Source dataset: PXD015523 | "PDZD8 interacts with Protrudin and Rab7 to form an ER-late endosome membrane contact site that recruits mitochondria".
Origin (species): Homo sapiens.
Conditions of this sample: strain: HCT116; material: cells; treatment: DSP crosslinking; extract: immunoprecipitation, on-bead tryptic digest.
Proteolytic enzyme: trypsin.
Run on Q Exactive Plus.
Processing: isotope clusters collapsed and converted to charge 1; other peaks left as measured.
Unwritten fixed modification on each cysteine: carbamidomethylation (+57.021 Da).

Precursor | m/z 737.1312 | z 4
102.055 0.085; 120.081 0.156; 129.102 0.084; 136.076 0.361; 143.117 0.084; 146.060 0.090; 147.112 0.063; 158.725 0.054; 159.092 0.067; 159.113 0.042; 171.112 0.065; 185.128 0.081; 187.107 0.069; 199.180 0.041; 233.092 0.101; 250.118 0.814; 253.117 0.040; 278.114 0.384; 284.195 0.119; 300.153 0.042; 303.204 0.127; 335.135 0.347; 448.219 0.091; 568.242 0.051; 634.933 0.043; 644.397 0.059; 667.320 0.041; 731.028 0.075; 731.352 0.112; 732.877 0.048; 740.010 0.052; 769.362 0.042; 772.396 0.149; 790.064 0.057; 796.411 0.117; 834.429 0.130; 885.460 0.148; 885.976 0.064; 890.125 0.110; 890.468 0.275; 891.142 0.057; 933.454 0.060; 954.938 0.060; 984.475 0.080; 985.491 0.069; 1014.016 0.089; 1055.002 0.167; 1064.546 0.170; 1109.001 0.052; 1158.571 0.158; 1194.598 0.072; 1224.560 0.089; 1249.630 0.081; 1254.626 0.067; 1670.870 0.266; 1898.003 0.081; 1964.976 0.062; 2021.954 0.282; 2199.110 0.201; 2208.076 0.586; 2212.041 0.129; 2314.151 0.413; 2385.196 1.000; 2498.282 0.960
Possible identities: {"NYGILADATEQVGQHKDAYQVILDGVK": 0.99}
Modified residues: none
Precursor error: +0.9 ppm
Intensity explained: 61%
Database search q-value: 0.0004
Source protein: Apoptosis inhibitor 5 (API5, Q9BZZ5)
Protein positions: 10-36
Neutral mass: 2944.496 Da
Ions assigned: 147.11 is y1, 303.20 is y3, 644.40 is y6, 1670.87 is y15, 1898.00 is y17, 1014.02 is y18++, 1064.55 is y19++, 2199.11 is y20, 2314.15 is y21, 2385.20 is y22, 2498.28 is y23, 1249.63 is y23++, 890.13 is y25+++, 278.11 is b2, 335.14 is b3, 448.22 is b4, 129.10 is y1-H2O, 250.12 is a2, 732.88 is prec-NH3++++, 143.12 is int. GI-CO, 171.11 is int. GI, 185.13 is int. LA, 284.20 is int. GIL, 300.15 is int. LAD, 102.06 is imm(E), 136.08 is imm(Y)